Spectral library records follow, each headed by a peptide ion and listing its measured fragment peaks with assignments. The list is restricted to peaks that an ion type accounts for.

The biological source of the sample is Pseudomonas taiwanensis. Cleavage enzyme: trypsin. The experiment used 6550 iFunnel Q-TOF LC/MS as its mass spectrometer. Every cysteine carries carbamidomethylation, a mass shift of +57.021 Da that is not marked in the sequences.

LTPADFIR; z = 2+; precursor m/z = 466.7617
70.064[82.2] = imm P
74.059[4.7] = imm T
86.096[50.4] = imm L/I
169.096[8.3] = PA internal
175.117[9.4] = y1
215.139[66.3] = b2
284.124[8.8] = PAD internal
359.702[100.0] = y6 2+
435.270[9.6] = y3
550.306[22.0] = y4
621.333[9.9] = y5
718.388[72.2] = y6
Posterior probability: 95%

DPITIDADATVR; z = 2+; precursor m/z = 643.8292
86.096[100.0] = imm L/I
88.039[11.6] = a1
175.118[5.3] = y1
213.086[19.0] = b2
308.152[5.0] = y6-NH3 2+
326.172[17.0] = b3
409.207[14.7] = b4-H2O
427.216[10.9] = b4
446.272[5.3] = y4
522.287[7.2] = b5-H2O
540.306[5.4] = b5
586.320[4.9] = y11 2+
632.341[9.2] = y6
634.833[4.8] = p-H2O 2+
747.363[30.1] = y7
860.446[19.3] = y8
961.493[24.6] = y9
Posterior probability: 99%

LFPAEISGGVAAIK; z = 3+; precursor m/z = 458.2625
70.065[48.6] = imm P
72.081[27.1] = imm V
86.096[100.0] = imm L/I
102.054[4.0] = imm E
120.081[20.8] = imm F
145.061[9.9] = SG internal
147.112[7.0] = y1
233.165[20.9] = a2
260.198[5.4] = y2
261.158[12.3] = b2
298.138[18.2] = PAE internal
299.169[5.0] = GVAA internal
331.232[5.2] = y3
351.710[7.4] = y8 2+
402.270[9.5] = y4
411.224[10.1] = PAEI internal
556.826[16.0] = y12 2+
615.383[21.1] = y7
702.415[31.8] = y8
815.492[5.0] = y9
872.450[6.2] = b9
Posterior probability: 99%

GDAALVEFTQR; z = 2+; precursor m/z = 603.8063
86.097[100.0] = imm L/I
102.054[12.7] = imm E
175.120[13.9] = y1
244.094[21.7] = b3
315.130[38.7] = b4
400.219[11.4] = a5
404.223[8.4] = y3
428.210[25.0] = b5
551.297[19.9] = y4
680.338[43.3] = y5
779.408[25.3] = y6
892.491[37.0] = y7
963.531[10.7] = y8
Posterior probability: 99%

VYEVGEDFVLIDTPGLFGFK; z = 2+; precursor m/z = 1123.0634
235.144[65.8] = a2
286.137[34.3] = EVG internal
351.200[50.9] = y3
392.179[100.0] = b3
491.246[26.5] = b4
498.265[30.6] = y4
677.310[22.7] = b6
765.426[43.0] = y7
866.475[29.4] = y8
939.406[59.4] = b8
981.510[94.3] = y9
1038.474[66.4] = b9
1094.591[40.3] = y10
1095.586[40.9] = y10 isotope
1151.561[45.5] = b10
1207.667[50.5] = y11
1264.640[36.2] = b11
Posterior probability: 99%